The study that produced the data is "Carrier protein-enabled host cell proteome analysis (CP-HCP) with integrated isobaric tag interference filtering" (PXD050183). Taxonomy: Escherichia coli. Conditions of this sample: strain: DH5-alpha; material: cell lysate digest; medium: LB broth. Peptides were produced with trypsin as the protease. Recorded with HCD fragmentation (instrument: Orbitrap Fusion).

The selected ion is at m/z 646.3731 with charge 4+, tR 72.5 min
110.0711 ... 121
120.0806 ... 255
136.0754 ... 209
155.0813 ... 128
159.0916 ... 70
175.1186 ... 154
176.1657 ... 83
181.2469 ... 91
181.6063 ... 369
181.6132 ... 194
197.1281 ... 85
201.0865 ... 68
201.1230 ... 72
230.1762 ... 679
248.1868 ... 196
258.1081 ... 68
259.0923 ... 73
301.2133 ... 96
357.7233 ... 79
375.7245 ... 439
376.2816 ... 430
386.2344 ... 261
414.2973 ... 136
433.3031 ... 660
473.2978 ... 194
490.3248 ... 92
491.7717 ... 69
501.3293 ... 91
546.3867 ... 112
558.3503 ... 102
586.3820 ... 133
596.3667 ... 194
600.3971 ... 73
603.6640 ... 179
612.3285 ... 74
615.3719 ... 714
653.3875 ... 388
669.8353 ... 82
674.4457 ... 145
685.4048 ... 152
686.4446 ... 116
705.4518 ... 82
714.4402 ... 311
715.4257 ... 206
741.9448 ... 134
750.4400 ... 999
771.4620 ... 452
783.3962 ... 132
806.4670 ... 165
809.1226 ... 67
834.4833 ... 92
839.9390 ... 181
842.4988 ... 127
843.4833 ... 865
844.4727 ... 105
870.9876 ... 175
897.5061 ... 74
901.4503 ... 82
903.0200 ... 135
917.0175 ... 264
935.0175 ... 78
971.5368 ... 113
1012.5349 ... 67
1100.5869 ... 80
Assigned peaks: 376.28 y1; 433.30 y2; 596.37 y3; 653.39 y4; 750.44 y5; 375.72 y5^2; 897.51 y6; 1012.53 y7; 685.40 y8^2; 741.94 y9^2; 806.47 y10^2; 870.99 y11^2; 935.02 y13^2; 301.21 b1; 414.30 b2; 501.33 b3; 558.35 b4; 615.37 b5; 714.44 b6; 771.46 b7; 842.50 b8; 971.54 b9; 1100.59 b10; 843.48 b13^2; 917.02 b14^2; 834.48 b13-H2O^2; 686.44 a6; 155.08 internal PG; 201.09 internal AE; 201.12 internal LS; 258.11 internal GAE; 259.09 internal EE; 473.30 internal K(+229.16)D; 586.38 internal LK(+229.16)D; 600.40 internal ELK(+229.16); 715.43 internal ELK(+229.16)D; 120.08 imm F; 136.08 imm Y
Best candidate: (+229.16)-ALSGGVGAEELK(+229.16)DFPGYGK(+229.16)
Confidence: 0.99
Next best: none found
Theoretical neutral mass: 2581.4360 Da
Precursor error: +10.5 ppm
Share of listed intensity explained: 70%
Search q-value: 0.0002
Observed mass: 2581.463 Da